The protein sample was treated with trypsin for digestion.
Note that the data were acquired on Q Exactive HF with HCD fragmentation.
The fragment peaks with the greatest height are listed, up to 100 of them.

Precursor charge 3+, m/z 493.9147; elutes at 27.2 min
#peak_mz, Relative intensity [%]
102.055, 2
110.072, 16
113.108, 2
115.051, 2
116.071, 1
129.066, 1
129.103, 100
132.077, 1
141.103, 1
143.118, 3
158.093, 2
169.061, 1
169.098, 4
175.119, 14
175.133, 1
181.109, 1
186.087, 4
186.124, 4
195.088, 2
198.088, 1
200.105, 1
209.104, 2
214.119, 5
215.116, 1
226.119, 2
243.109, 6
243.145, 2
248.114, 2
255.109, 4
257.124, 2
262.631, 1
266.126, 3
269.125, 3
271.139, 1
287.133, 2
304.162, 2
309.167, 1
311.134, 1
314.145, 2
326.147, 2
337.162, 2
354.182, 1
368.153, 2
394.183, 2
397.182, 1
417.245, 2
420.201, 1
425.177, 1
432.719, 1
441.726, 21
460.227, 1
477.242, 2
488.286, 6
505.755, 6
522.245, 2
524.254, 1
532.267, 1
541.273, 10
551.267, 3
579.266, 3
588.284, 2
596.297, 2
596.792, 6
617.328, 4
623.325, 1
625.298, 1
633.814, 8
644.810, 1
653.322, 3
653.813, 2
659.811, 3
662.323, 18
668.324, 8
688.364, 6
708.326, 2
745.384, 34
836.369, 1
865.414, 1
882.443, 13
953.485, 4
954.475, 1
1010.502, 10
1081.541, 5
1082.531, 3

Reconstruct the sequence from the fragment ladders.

Precursor at m/z 493.9147 and 3+, hence neutral mass 1478.722 Da.

y series | from C-terminus | start H2O + H+ (19.018):
y1 175.119: +156.101 = R
y2 304.162: +129.043 = E
y3 417.245: +113.083 = L/I
y4 488.286: +71.041 = A
y5 617.328: +129.042 = E
y6 688.364: +71.036 = A
y7 745.384: +57.020 = G
y8 882.443: +137.059 = H
y9 953.485: +71.042 = A
y10 1010.502: +57.017 = G
y11 1081.541: +71.039 = A
Spacing between the final y ion and MH+: 398.19 = unidentified residues

b ions: N-terminus first, starting mass one proton (1.007):
b2 214.119: +213.112 = a gap, perhaps G + R, or N + V
b3 271.139: +57.020 = G

Between the cleavages of b 271.139 and y 1081.541, by the precursor mass: 128.06 = Q

Sequence with mass gaps: (213.112 Da)GQAGAHGAEALER. L = Leu or Ile.

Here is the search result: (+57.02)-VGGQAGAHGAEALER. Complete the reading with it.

The gap of 213.112 is (+57.02)-VG, calculated 213.111.
Peptide mass: 1478.723 Da (calculated).

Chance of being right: 85%
Identified fragments: E immonium at 102.055 | H immonium at 110.072 | int. GG at 115.051 | int. AG at 129.066 | a1 at 129.103 | y1-NH3 at 158.093 | y1 at 175.119 | int. AH-CO at 181.109 | int. GQ at 186.087 | a2 at 186.124 | int. HG at 195.088 | int. QA at 200.105 | int. AH at 209.104 | b2 at 214.119 | int. GGQ at 243.109 | a3 at 243.145 | int. GQA at 257.124 | int. GAH at 266.126 | b3 at 271.139 | y2-NH3 at 287.133 | y2 at 304.162 | y5^2 at 309.167 | int. GGQA at 314.145 | int. AGAH at 337.162 | y3 at 417.245 | y8-H2O^2 at 432.719 | y8^2 at 441.726 | y9^2 at 477.242 | y4 at 488.286 | y10^2 at 505.755 | y11-H2O^2 at 532.267 | y11^2 at 541.273 | y12-H2O^2 at 596.297 | y12-NH3^2 at 596.792 | y5 at 617.328 | y13-NH3^2 at 625.298 | y13^2 at 633.814 | y14-NH3^2 at 653.813 | y14^2 at 662.323 | y6 at 688.364 | y7 at 745.384 | y8-NH3 at 865.414 | y8 at 882.443 | y9 at 953.485 | y10 at 1010.502 | y11 at 1081.541